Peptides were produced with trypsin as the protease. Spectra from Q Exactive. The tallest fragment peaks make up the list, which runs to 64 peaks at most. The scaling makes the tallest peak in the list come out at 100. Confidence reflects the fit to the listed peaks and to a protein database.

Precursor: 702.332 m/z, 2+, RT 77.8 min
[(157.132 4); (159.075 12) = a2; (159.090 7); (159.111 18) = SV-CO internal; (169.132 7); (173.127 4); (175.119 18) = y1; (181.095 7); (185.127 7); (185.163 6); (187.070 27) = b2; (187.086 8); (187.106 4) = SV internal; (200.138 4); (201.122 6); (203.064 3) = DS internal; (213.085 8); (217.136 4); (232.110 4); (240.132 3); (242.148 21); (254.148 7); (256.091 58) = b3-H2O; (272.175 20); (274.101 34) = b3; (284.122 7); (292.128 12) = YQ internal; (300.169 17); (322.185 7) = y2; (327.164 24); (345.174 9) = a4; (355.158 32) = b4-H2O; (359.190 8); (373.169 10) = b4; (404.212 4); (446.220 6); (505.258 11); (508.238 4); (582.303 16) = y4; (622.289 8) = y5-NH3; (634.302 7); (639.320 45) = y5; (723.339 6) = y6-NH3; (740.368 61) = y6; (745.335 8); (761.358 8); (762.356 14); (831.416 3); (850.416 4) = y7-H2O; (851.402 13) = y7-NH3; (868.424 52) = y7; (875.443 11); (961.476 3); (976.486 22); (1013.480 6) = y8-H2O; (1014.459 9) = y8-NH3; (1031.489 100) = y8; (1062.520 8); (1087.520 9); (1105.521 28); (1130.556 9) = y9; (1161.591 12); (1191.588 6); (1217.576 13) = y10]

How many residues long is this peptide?
Peptide length = 12 residues.

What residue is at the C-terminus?
R (arginine).

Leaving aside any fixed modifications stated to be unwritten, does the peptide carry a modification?
None.

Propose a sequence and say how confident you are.
ADSVYQTGPYFR (prob. 0.99)

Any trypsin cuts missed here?
No site was missed.

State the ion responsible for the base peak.
The peak at m/z 1031.489 is the ion y8, which here means the last 8 residues (YQTGPYFR), charge 1+.

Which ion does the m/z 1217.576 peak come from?
m/z 1217.576: y10, the last 10 residues (SVYQTGPYFR), charge 1+.

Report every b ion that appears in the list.
b2, b3 and b4.